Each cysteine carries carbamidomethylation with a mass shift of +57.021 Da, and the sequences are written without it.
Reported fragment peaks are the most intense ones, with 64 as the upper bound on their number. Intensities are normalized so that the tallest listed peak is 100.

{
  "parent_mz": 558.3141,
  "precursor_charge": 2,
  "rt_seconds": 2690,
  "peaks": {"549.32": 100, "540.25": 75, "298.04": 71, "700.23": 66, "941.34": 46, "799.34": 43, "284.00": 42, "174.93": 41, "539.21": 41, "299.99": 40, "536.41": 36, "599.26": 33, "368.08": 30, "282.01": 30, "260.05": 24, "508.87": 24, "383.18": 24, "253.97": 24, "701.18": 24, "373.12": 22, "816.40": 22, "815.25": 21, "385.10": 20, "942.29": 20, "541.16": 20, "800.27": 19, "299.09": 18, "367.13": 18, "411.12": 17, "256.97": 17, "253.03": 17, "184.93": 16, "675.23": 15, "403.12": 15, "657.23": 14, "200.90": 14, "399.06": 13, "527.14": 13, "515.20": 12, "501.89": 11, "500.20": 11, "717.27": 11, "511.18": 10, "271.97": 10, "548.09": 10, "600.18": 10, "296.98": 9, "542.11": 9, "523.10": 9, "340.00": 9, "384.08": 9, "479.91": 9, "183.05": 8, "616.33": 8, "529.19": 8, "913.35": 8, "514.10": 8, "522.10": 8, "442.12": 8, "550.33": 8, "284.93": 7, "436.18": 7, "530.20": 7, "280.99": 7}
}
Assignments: 174.93 [y1] | 403.12 [y3] | 816.40 [y6] | 200.90 [b2] | 299.99 [b3] | 941.34 [b8] | 385.10 [y3-H2O] | 514.10 [y4-H2O] | 183.05 [b2-H2O] | 282.01 [b3-H2O] | 411.12 [b4-NH3] | 271.97 [a3] | 549.32 [p-H2O^2] | 942.29 [b8 iso1]
Peptide call: EAVKREVER
Certainty: 0.80
Could also be: another sequence or form [0.20]
Measured neutral mass: 1114.614 Da

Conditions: Taxonomy: Escherichia coli. Conditions of this sample: material: cells. Proteins were subjected to digestion with trypsin. Tandem mass spectra were obtained on LTQ Orbitrap Elite by means of CID fragmentation. Fragment masses are of low resolution, good to about 0.5 m/z.